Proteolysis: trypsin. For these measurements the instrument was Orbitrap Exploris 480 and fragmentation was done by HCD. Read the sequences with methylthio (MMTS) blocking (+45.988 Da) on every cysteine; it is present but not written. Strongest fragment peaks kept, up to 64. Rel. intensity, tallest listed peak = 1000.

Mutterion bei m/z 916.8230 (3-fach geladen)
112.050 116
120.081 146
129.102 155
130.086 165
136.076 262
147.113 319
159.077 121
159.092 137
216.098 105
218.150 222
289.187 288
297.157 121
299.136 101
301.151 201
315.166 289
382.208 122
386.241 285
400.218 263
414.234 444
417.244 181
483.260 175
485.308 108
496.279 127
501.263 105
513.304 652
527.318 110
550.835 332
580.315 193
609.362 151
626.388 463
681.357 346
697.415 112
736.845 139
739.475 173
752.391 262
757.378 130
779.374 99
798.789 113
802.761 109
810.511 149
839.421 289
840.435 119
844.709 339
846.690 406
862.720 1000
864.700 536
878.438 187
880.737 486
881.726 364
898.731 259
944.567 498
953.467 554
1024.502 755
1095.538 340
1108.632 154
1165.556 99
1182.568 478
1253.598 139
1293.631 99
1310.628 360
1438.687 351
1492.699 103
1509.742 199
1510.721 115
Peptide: LSNVVILATGGTIAGAGASAANSATYQAAK
Confidence: 99%
Competing matches: none in contention
PTMs: none; Theoretical neutral mass: 2747.4454 Da; Precursor mass error: +0.7 ppm; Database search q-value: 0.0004
Ion assignments: 129.10 is y1-H2O; 130.09 is y1-NH3; 136.08 is Y immonium; 147.11 is y1; 159.08 is int(TG); 216.10 is int(TGG); 218.15 is y2; 289.19 is y3; 297.16 is b3-H2O; 301.15 is int(SNV); 315.17 is b3; 386.24 is a4; 400.22 is y4-NH3; 414.23 is b4; 417.24 is y4; 485.31 is a5; 496.28 is b5-NH3; 513.30 is b5; 580.32 is y5; 609.36 is b6-NH3; 626.39 is b6; 681.36 is y6; 739.48 is b7; 752.39 is y7; 810.51 is b8; 839.42 is y8; 953.47 is y9; 1024.50 is y10; 1095.54 is y11; 1108.63 is b12-H2O; 1165.56 is y12-NH3; 1182.57 is y12; 1253.60 is y13; 1310.63 is y14; 1438.69 is y16; 1492.70 is y17-NH3; 1509.74 is y17